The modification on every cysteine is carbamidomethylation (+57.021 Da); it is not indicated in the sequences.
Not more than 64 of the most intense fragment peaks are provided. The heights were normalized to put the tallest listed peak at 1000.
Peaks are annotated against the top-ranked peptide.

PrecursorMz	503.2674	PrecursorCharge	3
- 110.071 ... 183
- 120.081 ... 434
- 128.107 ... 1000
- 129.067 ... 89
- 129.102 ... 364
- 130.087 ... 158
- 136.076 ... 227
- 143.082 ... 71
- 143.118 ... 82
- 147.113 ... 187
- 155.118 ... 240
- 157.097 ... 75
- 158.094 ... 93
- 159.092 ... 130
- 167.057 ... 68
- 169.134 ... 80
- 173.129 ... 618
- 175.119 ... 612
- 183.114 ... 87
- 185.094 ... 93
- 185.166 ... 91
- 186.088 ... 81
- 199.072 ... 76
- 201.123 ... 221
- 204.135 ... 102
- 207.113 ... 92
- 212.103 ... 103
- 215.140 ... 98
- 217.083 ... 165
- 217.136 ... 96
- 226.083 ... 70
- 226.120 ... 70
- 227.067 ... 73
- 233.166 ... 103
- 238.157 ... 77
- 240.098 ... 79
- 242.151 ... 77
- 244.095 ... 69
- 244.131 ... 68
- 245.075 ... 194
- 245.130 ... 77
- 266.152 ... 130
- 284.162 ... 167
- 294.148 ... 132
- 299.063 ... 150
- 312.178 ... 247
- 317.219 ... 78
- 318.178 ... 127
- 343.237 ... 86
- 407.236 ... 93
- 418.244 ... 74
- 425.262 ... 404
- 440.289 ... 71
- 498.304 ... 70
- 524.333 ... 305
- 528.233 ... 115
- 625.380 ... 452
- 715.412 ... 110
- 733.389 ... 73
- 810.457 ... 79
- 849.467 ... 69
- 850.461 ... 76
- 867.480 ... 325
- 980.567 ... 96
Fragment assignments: 175.119: y1 | 312.178: y2 | 425.262: y3 | 524.333: y4 | 625.380: y5 | 810.457: y7 | 867.480: y8 | 980.567: y9 | 284.162: b2 | 528.233: b4 | 158.094: y1-17 | 849.467: y8-18 | 850.461: y8-17 | 266.152: b2-18 | 128.107: a1 | 173.129: TV-28 internal | 183.114: TV-18 internal | 186.088: GQ internal | 201.123: TV internal | 217.083: DE-28 internal | 227.067: DE-18 internal | 244.095: QD internal | 245.075: DE internal | 110.071: Imm-H
Rank 1: [Acetyl]-LQDELGGQTVLHR, probability 0.85; else something unlisted, probability 0.15
Formula: C64H106N20O22
Calculated monoisotopic mass: 1506.7791 Da
Intensity explained: 56%
Bonds covered: 9 of 12
Protein's organism: Homo sapiens
Precursor neutral mass: 1506.780 Da

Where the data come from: The sample comes from Homo sapiens. Enzyme used for proteolysis: trypsin. Instrument and fragmentation method: Q Exactive HF, HCD.